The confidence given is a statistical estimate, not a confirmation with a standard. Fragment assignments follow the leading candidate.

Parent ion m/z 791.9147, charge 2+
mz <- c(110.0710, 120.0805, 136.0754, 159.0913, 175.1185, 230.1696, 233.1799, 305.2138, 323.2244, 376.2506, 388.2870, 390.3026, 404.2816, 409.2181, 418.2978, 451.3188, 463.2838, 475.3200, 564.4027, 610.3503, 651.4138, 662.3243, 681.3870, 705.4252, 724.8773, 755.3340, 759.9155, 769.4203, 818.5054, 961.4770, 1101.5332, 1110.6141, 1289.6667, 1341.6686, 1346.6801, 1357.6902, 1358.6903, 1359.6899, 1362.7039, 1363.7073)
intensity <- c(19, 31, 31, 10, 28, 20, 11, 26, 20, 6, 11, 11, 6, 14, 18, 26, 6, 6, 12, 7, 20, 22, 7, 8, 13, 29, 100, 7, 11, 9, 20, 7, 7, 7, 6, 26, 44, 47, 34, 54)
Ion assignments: 120.0805: imm. F, 136.0754: imm. Y, 175.1185: y1, 305.2138: intact tag, 390.3026: a1, 409.2181: y3, 418.2978: b1, 475.3200: b2, 705.4252: b4-CH4SO, 759.9155: prec-CH4SO++, 769.4203: b4, 818.5054: b5-CH4SO, 961.4770: y7, 1101.5332: y9-CH4SO, 1110.6141: b7-CH4SO
Sequence: [TMTpro]-LGM[Oxidation]FLYEYAR (85%)
PTMs: a TMTpro tag on the N-terminus and oxidation on M3 | Molecular formula: C68[13C]7H112N14[15N]2O19S | Mass error: -2.4 ppm | Explained intensity: 41% | Bonds covered: 6 of 9 | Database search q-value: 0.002 | From protein: Albumin (ALB, P02768) | Location: 351-360 | Species: Homo sapiens | Cleavage: one end was not made by the enzyme | Order not shown by the fragments: L5-E7, Y8-A9

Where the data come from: Sampled organism(s): Homo sapiens. Proteolytic enzyme: trypsin. The spectra come from Orbitrap Exploris 480, and fragmentation was by HCD.